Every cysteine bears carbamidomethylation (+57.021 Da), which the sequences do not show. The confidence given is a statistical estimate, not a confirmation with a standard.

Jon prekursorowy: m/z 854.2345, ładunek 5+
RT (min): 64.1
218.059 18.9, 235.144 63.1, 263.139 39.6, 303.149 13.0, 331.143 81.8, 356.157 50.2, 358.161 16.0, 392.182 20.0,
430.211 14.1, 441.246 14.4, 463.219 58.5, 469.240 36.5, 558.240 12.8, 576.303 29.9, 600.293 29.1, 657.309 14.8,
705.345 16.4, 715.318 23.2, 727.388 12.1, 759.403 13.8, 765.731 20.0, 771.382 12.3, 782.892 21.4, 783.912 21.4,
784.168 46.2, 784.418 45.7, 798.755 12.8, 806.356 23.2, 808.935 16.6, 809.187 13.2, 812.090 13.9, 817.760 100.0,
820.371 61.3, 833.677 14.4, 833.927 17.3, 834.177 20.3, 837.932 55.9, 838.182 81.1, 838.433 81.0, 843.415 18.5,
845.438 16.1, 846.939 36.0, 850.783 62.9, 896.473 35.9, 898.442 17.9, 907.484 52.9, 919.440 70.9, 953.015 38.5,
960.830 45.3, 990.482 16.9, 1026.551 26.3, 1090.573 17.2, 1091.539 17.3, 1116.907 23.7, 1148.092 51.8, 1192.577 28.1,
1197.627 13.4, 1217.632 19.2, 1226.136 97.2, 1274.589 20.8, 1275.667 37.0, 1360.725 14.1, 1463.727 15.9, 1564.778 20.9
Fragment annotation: int CG = 218.06; a(2) = 235.14; b(2) = 263.14; int ICG = 331.14; int PSGN = 356.16; y(6)^2 = 358.16; b(3) = 392.18; int CGLV = 430.21; b(4) = 463.22; int PSGNI = 469.24; b(5) = 576.30; y(5) = 600.29; b(6) = 705.35; y(6) = 715.32; y(19)^3 = 727.39; y(20)^3 = 765.73; y(14)^2 = 782.89; y(21)^3 = 798.76; y(22)^3 = 817.76; b(7) = 820.37; y(15)-H2O^2 = 837.93; y(15)-NH3^2 = 838.43; y(7) = 843.42; y(15)^2 = 846.94; y(23)^3 = 850.78; y(16)^2 = 896.47; y(25)^3 = 907.48; b(8) = 919.44; y(17)^2 = 953.02; y(26)^3 = 960.83; y(8) = 990.48; y(18)^2 = 1026.55; y(19)^2 = 1090.57; y(9) = 1091.54; y(31)^3 = 1116.91; y(20)^2 = 1148.09; y(10) = 1192.58; y(21)^2 = 1197.63; y(22)-NH3^2 = 1217.63; y(22)^2 = 1226.14; b(12) = 1274.59; y(23)^2 = 1275.67; y(25)^2 = 1360.73; y(13) = 1463.73; y(14) = 1564.78
Plausible peptides: {"YVEAIEDVPSGNICGLVGVDQFLVKTGTITTFKDAHNMK": 0.99}
PTMs: only the fixed ones; Elemental formula: C189H300N48O60S2; Precursor error: +0.5 ppm; Cleavages seen: 27 of 38; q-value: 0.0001; Protein: Eukaryotic translation elongation factor 2 (eEF2, P13060)

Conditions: Organism of origin: Drosophila melanogaster. Sample conditions: material: ovary; genotype: transgenic Zucchini-TurboID; treatment: bait: Zucchini-TurboID; extract: streptavidin-enriched biotinylated peptides. The proteins underwent trypsin digestion. The instrument in this experiment was Orbitrap Eclipse; ions were fragmented by HCD.